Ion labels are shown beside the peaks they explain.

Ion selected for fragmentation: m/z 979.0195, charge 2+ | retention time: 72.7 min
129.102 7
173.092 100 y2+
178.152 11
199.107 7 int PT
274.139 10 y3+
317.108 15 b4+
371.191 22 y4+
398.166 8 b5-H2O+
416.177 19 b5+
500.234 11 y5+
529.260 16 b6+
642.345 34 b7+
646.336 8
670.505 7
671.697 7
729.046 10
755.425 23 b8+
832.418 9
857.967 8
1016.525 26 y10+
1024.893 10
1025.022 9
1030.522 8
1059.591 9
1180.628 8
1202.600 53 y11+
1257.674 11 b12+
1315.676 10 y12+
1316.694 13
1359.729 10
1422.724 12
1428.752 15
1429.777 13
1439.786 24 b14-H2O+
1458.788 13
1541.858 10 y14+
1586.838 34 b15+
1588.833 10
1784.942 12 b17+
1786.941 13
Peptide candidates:
* DSGGVILIWSKTTVEPTPG, probability 99%
Modified residues: none
Calculated monoisotopic mass: 1956.0204 Da
Precursor error: +2.1 ppm
Cleavages seen: 11 of 18
Organism: Bos taurus
Residues the ladder does not order: D1-G4, S10-T12, T13-V14, P18-G19

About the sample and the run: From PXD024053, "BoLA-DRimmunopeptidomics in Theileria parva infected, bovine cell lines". The sample under study is from Bos taurus. The peptides went into the measurement without being digested by a protease.